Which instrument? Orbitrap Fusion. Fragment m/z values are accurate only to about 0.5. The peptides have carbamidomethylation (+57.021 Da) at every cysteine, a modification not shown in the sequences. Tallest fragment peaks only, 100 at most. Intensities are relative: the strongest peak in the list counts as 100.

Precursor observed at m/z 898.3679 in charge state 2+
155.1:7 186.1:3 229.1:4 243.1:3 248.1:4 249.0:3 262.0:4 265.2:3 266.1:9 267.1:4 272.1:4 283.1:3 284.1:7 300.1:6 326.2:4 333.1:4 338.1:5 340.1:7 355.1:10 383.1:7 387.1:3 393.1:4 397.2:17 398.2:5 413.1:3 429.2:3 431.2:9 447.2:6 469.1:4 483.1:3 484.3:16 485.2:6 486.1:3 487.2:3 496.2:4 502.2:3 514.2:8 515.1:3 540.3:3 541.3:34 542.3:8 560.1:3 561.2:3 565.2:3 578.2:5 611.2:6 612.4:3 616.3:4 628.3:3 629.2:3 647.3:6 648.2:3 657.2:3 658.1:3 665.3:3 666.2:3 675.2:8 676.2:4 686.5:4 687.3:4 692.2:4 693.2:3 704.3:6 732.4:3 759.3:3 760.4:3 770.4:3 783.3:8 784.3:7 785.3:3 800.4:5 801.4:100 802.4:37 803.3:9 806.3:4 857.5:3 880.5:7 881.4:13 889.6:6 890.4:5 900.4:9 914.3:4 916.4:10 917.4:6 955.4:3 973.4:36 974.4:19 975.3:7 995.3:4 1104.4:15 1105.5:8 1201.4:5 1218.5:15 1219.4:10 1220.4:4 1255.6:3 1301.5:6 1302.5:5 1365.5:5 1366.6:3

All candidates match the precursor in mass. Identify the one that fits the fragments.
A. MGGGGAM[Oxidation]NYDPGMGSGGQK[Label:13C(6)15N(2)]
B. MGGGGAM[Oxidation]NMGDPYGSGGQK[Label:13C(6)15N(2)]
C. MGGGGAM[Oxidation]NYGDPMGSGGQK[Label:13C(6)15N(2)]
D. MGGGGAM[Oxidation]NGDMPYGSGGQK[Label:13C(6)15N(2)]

MGGGGAM[Oxidation]NMGDPYGSGGQK[Label:13C(6)15N(2)], candidate B. Compare the matched b and y ions: 13 for A, 20 for B, 13 for C and 16 for D.

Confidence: 85%
Lower-ranked matches: M[Oxidation]GGGGAMNMGDPYGSGGQK[Label:13C(6)15N(2)] (confidence 10%)
Fragment ions (best match): y1 (155.1), y2-H2O (265.2), y2-NH3 (266.1), y2 (283.1), y3 (340.1), y4 (397.2), y4 isotope (398.2), b6-H2O (413.1), b6 (431.2), y5 (484.3), y5 isotope (485.2), y6 (541.3), y6 isotope (542.3), b7-H2O (560.1), b7 (578.2), b8-NH3 (675.2), b8-NH3 isotope (676.2), b8 (692.2), y7 (704.3), y8-H2O (783.3), y8 (801.4), y8 isotope (802.4), b9-NH3 (806.3), y9 (916.4), y9 isotope (917.4), y10-H2O (955.4), y10 (973.4), y10 isotope (974.4), b11 (995.3), y11 (1104.4), y11 isotope (1105.5), y12 (1218.5), y12 isotope (1219.4), b13 (1255.6), y13 (1365.5), y13 isotope (1366.6)